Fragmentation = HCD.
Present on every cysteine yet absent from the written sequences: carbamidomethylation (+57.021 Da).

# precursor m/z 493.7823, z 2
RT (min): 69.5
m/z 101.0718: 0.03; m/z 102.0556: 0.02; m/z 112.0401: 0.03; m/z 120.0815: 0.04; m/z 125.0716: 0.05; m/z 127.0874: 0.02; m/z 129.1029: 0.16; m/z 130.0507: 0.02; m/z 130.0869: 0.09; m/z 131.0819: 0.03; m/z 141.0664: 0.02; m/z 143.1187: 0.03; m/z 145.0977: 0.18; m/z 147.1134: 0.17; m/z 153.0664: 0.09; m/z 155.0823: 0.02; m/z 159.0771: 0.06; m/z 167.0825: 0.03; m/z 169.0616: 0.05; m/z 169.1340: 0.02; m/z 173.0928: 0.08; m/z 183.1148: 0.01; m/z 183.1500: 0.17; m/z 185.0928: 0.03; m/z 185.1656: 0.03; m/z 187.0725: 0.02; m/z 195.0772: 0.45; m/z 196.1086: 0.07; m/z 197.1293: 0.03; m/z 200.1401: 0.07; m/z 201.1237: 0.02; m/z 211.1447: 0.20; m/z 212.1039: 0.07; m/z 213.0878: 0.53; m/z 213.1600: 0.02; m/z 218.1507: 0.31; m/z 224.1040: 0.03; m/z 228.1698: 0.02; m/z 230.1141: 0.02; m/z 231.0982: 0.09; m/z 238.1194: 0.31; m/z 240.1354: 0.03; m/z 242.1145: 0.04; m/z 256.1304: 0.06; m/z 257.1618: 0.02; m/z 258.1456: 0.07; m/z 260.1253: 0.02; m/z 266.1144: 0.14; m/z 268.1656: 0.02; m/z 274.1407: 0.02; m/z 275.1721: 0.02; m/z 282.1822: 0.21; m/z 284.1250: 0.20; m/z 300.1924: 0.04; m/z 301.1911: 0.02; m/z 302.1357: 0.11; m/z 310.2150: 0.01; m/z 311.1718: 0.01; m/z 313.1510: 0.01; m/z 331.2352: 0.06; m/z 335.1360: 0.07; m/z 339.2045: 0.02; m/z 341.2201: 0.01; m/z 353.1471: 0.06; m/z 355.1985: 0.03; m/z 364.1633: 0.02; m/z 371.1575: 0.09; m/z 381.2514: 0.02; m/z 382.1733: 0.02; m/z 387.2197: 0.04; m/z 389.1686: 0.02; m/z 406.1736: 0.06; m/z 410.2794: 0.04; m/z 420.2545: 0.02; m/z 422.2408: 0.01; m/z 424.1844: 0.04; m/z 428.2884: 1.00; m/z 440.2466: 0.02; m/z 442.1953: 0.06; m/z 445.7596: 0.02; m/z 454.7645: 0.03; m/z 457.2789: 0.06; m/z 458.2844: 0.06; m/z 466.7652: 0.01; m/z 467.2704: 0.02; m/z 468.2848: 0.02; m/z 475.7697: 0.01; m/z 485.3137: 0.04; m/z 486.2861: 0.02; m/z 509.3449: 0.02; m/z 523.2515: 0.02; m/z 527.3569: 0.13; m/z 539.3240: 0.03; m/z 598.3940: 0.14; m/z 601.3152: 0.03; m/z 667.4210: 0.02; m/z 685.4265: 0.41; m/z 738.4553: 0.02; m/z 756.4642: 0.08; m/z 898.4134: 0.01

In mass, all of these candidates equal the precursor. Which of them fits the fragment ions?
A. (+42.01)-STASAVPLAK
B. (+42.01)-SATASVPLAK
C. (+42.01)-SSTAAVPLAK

Option A. Looking at matched b and y ions, we get 12 for A, 8 for B and 8 for C.

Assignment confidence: 99%
Assignments: y4 428.29, b2-H2O 213.09, y7 685.43, y2 218.15, int PLA 282.18, b3-H2O 284.13, int PL 211.14, int TA-CO 145.10, int PL-CO 183.15, y1 147.11, y1-H2O 129.10, y6 598.39, y5 527.36, b3 302.14, y1-NH3 130.09, b4-H2O 371.16, b2 231.10, int TA 173.09, y8 756.46, y2-H2O 200.14, int SAV 258.15, int ASA-H2O 212.10, b5-H2O 442.20, int AS 159.08, y3 331.24, y4-H2O 410.28, int TAS-H2O 242.11, int VP 197.13, int SAVP 355.20, int SAV-H2O 240.14, int AS-CO 131.08, a1 102.06, y2-NH3 201.12, int ASA 230.11, int AVPL 381.25, int AVP 268.17, a3 274.14, int TA-H2O 155.08, int TAS 260.13, int AS-H2O 141.07, b1 130.05, y7-H2O 667.42, int VP-CO 169.13, b4 389.17, y8-H2O 738.46, y9-H2O²⁺ 420.25, int VPL 310.22